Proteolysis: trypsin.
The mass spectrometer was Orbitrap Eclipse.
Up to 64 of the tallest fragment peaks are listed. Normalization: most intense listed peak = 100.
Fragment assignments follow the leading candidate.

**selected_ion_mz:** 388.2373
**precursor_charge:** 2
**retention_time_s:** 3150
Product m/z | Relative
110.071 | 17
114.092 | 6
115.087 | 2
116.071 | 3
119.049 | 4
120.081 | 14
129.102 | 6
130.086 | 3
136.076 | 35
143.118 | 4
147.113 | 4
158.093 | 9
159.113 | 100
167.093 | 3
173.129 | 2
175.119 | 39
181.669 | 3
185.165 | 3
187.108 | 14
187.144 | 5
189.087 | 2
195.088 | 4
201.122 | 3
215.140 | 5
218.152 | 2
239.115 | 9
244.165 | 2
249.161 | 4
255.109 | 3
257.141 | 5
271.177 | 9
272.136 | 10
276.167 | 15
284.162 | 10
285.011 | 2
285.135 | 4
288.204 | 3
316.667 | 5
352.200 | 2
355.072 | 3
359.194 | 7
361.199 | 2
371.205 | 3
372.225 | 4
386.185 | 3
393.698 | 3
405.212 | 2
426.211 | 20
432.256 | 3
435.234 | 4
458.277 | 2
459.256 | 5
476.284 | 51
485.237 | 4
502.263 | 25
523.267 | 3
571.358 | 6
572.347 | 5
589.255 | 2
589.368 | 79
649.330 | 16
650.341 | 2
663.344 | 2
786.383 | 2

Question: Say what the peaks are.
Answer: 175.119 -> y1 +R; 288.204 -> y2 +L; 476.284 -> y4 +ST; 589.368 -> y5 +I; 187.108 -> b2 +SV; 158.093 -> y1-NH3; 271.177 -> y2-NH3; 372.225 -> y3-NH3; 458.277 -> y4-H2O; 459.256 -> y4-NH3; 571.358 -> y5-H2O; 572.347 -> y5-NH3; 159.113 -> a2; 173.129 -> internal IS-CO; 187.144 -> internal TL-CO; 189.087 -> internal ST; 201.122 -> internal IS; 215.140 -> internal TL

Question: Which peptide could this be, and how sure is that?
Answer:
1. SVISTLR 0.90

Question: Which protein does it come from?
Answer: Probable long-chain-fatty-acid--AMP ligase FadD30 (fadD30, P9WQ57), residues 2 to 8.

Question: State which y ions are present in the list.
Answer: y1, y2, y4 and y5.

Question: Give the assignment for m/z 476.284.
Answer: m/z 476.284 is assigned as y4, that is, the last 4 residues (STLR), charge 1+.